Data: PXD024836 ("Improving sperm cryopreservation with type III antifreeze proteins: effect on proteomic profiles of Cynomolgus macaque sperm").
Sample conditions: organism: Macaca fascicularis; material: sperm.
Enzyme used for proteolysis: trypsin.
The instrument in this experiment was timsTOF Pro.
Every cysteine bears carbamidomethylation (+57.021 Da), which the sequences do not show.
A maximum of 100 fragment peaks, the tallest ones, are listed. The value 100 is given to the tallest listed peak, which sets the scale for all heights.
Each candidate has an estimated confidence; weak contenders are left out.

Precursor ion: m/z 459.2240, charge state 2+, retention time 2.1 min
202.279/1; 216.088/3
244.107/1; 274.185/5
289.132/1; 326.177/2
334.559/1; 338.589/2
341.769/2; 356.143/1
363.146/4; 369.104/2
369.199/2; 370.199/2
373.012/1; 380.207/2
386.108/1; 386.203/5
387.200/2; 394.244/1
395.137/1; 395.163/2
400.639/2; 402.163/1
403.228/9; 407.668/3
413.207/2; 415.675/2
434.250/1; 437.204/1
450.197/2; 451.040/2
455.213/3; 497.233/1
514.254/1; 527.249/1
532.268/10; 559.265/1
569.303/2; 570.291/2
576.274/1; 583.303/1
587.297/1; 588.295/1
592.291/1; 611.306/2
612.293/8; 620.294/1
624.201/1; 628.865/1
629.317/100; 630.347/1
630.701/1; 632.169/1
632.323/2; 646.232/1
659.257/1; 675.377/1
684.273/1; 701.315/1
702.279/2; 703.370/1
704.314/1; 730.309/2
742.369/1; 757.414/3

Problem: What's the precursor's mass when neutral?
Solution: Computed: 916.433 Da. Method: (m/z − 1.00728) × 2.

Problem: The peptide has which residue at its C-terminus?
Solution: Arginine, i.e. R.

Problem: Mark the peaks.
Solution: y2 = 274.185 | b2 = 289.132 | internal PEE = 356.143 | y6-18(2+) = 370.199 | y3-17 = 386.203 | y3 = 403.228 | internal PEEV = 455.213 | y4-18 = 514.254 | y4 = 532.268 | y5-18 = 611.306 | y5-17 = 612.293 | y5 = 629.317 | y6 = 757.414

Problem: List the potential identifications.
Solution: CKPEEVR
Reliability: 99%
Alternative assignments: none